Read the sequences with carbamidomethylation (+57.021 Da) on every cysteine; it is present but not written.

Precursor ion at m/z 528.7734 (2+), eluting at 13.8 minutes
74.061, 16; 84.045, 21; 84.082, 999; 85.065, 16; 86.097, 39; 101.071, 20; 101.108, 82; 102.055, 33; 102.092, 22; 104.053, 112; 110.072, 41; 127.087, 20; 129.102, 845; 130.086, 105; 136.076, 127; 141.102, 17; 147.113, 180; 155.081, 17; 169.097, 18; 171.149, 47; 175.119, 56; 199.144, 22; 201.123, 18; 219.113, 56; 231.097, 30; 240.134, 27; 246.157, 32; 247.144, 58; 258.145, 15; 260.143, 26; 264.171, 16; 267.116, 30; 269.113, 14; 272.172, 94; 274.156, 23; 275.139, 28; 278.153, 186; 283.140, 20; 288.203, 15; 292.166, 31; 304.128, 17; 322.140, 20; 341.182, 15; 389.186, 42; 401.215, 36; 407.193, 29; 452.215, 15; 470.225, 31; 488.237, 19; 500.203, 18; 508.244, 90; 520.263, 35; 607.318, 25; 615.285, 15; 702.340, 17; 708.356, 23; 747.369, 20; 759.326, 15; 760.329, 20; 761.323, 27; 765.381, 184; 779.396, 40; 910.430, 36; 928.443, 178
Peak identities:
- immonium T, 74.061
- immonium E-H2O, 84.045
- immonium K-NH3, 84.082
- a(1), 101.108
- immonium E, 102.055
- immonium M, 104.053
- y(1)-H2O, 129.102
- y(1)-NH3, 130.086
- immonium Y, 136.076
- y(1), 147.113
- int. GTV-H2O, 240.134
- int. GTV, 258.145
- y(2)-H2O, 260.143
- a(2), 264.171
- b(2)-H2O, 274.156
- b(2)-NH3, 275.139
- y(2), 278.153
- b(2), 292.166
- int. YGT-H2O, 304.128
- int. YGT, 322.140
- y(3)-H2O, 389.186
- y(3), 407.193
- y(4), 508.244
- precursor-NH3²⁺, 520.263
- y(5), 607.318
- y(6), 708.356
- y(7)-H2O, 747.369
- y(7), 765.381
- b(7), 779.396
- b(8), 910.430
- y(8), 928.443
Putative IDs: {"KYGTVTEMK": 0.99}
Chemical formula: C46H77N11O15S
Monoisotopic mass: 1055.5321 Da
Mass error: +0.1 ppm
Cleavages seen: 8 of 8
Source protein: Peptidase, M16 (Pitrilysin) family (MXAN_0792, Q1DE68)
Organism: Myxococcus xanthus
Observed mass: 1055.532 Da
Residues the ladder does not order: none

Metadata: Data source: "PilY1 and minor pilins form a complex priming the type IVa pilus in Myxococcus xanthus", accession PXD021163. Source species: Myxococcus xanthus DK 1622. The digest was prepared with trypsin. Analysis was carried out on Q Exactive.